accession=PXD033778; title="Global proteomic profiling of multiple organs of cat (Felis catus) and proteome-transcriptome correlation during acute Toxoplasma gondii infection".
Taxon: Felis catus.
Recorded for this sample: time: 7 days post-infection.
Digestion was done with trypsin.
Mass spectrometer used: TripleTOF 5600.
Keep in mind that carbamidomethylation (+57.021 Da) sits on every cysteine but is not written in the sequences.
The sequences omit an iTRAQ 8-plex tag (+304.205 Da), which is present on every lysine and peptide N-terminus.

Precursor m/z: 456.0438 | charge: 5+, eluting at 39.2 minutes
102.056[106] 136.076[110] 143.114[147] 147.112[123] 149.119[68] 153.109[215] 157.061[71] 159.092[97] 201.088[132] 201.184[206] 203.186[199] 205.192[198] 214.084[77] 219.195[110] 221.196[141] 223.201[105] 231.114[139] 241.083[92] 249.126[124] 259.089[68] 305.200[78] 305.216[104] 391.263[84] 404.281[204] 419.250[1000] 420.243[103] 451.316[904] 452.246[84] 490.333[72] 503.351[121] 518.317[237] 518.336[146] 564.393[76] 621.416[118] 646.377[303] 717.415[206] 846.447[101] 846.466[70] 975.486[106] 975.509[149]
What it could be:
- NVQAEEMVEFSSGLK (prob. 0.99)
Modifications: only the fixed ones | Theoretical neutral mass: 2275.1980 Da | Mass error: -6.7 ppm | Bonds covered: 9 of 14 | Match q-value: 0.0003 | Protein match: ATP synthase subunit alpha (ATP5F1A, A0ABI7YD11) | Residues: 89-103 | Taxon: Felis catus
Annotation: {"int. MV": 231.11, "int. EE": 259.09, "a1+": 391.26, "b1+": 419.25, "y1+": 451.32, "a2+": 490.33, "b2+": 518.32, "y2+": 564.39, "y3+": 621.42, "b3+": 646.38, "b4+": 717.42, "b5+": 846.47, "b6+": 975.51}